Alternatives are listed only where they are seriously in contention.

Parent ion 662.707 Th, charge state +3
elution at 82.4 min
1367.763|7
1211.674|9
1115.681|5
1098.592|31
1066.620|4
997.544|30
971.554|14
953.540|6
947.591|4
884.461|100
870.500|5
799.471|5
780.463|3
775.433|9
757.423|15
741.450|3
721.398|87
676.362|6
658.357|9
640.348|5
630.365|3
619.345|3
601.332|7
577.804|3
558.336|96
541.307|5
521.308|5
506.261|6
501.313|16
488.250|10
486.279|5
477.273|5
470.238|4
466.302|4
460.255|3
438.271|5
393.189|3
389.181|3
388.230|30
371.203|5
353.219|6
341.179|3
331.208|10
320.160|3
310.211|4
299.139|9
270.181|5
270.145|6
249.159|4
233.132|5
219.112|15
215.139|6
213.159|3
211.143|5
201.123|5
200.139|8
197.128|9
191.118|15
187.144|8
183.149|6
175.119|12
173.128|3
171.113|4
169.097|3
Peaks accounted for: 175.12 y1; 331.21 y3; 388.23 y4; 501.31 y5; 558.34 y6; 721.40 y7; 884.46 y8; 997.54 y9; 1098.59 y10; 1211.67 y11; 1367.76 y13; 219.11 b2; 320.16 b3; 506.26 b5; 619.35 b6; 676.36 b7; 775.43 b8; 371.20 y4-NH3; 541.31 y6-NH3; 389.18 b4-H2O; 488.25 b5-H2O; 601.33 b6-H2O; 658.36 b7-H2O; 757.42 b8-H2O; 870.50 b9-H2O; 971.55 b10-H2O; 191.12 a2; 171.11 IG internal; 187.14 LT-CO internal; 197.13 LT-H2O internal; 213.16 VI internal; 215.14 LT internal; 270.18 VIG internal
Possible identities:
* FATSVIGVLTLYYGIGGVR (confidence 0.99)
Elemental formula: C94H148N22O25
Monoisotopic mass: 1985.0986 Da
Cleavages seen: 15 of 18
Source protein: Translocating chain-associated membrane protein (TRAM, Q9U1L3)
Measured neutral mass: 1985.099 Da
Residues the ladder does not order: F1-A2, S4-V5, G17-V18

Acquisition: Sample species: Drosophila melanogaster. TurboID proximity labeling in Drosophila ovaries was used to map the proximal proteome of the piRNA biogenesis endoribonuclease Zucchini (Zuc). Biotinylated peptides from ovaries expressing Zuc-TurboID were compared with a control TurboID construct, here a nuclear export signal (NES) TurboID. Experimental condition: material: ovary; genotype: transgenic Zucchini-TurboID; treatment: bait: Zucchini-TurboID; extract: streptavidin-enriched biotinylated peptides. Digestion enzyme: trypsin. The measurements used Orbitrap Eclipse as the mass spectrometer and HCD for fragmentation.